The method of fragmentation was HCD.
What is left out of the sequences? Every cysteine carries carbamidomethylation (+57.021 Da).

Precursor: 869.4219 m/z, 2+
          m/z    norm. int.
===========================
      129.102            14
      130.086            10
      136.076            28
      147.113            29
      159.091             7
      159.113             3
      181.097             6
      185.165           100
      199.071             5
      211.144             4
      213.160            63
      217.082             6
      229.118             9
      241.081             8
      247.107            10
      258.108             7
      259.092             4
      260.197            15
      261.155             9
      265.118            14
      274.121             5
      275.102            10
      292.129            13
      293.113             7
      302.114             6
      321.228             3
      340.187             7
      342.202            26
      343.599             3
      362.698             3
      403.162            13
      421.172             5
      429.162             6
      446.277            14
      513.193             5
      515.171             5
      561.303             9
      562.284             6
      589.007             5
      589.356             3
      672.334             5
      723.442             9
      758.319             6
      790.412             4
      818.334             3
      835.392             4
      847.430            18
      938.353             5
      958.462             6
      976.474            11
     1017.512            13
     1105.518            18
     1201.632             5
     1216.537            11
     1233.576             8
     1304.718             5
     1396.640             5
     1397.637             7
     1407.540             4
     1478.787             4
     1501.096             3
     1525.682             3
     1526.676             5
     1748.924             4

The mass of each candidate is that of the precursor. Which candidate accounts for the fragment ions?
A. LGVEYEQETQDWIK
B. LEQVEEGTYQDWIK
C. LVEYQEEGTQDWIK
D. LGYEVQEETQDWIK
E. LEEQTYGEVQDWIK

Option: C; peptide: LVEYQEEGTQDWIK. The b and y ion matches total 6 for A, 4 for B, 13 for C, 6 for D and 4 for E.

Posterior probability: 99%
Explained peaks: 185.165 is a2; 213.160 is b2; 147.113 is y1; 136.076 is imm Y; 342.202 is b3; 847.430 is y7; 1105.518 is y9; 260.197 is y2; 265.118 is internal-EY-CO; 446.277 is y3; 129.102 is y1-H2O; 403.162 is internal-EYQ-H2O; 292.129 is internal-YQ; 976.474 is y8; 275.102 is internal-EY-H2O; 130.086 is y1-NH3; 229.118 is internal-VE; 561.303 is y4; 1233.576 is y10; 241.081 is internal-EE-H2O; 258.108 is internal-QE; 159.091 is imm W; 1397.637 is y11 isotope; 293.113 is internal-EY; 302.114 is internal-DW; 958.462 is y8-H2O; 274.121 is internal-DW-CO; 421.172 is internal-EYQ; 1526.676 is y12 isotope; 672.334 is y5-NH3; 1396.640 is y11; 790.412 is y6; 259.092 is internal-EE; 1525.682 is y12